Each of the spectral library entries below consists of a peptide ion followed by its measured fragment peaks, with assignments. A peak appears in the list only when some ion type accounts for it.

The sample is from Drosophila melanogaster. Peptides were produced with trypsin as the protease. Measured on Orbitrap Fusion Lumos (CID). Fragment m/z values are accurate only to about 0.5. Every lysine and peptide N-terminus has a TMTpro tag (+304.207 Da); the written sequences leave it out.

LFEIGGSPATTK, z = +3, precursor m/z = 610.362
411.4	100	y5^2+
418.3	10	b1
451.4	79	y1
452.2	24	y1 isotope
461.5	14	b6^2+
505.0	41	b7^2+
544.5	18	b8-H2O^2+
552.4	44	y2
553.8	60	b8^2+
565.5	13	b2
589.1	45	b9^2+
604.5	45	precursor-H2O^3+
630.6	13	b10-H2O^2+
639.3	26	b10^2+
653.5	35	y3
681.1	77	b11-H2O^2+
724.6	9	y4
803.5	9	y5-H2O
807.6	14	b4
821.5	28	y5
822.5	8	y5 isotope
1008.6	74	b7
1009.6	33	b7 isotope
Probability: 99%

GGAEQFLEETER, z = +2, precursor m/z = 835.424
362.3	18	b1
405.3	24	y3
419.2	17	b2
490.3	19	b3
534.3	57	y4
619.3	49	b4
663.3	17	y5
747.4	51	b5
759.4	16	y6-NH3
826.5	100	precursor-H2O^2+
894.5	29	b6
923.5	27	y7
1007.5	61	b7
1051.5	38	y8
1136.6	73	b8
1180.6	16	y9
1265.7	57	b9
1308.6	30	y11
1495.7	45	b11
1496.7	18	b11 isotope
Probability: 99%

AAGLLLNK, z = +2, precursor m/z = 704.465
376.3	43	b1
447.3	24	b2
451.3	100	y1
565.4	61	y2
566.3	30	y2 isotope
617.4	61	b4
618.4	33	b4 isotope
678.3	43	y3
730.5	40	b5
791.5	26	y4
843.6	27	b6
957.6	19	b7
961.7	23	y6
1032.7	26	y7
Probability: 99%

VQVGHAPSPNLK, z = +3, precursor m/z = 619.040
388.3	39	y4^2+
413.3	85	b5^2+
448.9	100	b6^2+
451.4	28	y1
471.4	7	y6-H2O^2+
480.4	59	y6^2+
515.9	40	y7^2+
532.0	9	b8-H2O^2+
541.0	31	b8^2+
564.5	7	y2
631.5	8	b3
678.6	10	y3
688.5	24	b4
703.0	10	b11^2+
775.6	28	y4
776.5	8	y4 isotope
825.5	21	b5
826.5	6	b5 isotope
862.6	7	y5
896.6	37	b6
897.6	13	b6 isotope
959.7	74	y6
960.6	18	y6 isotope
1080.7	6	b8
Probability: 99%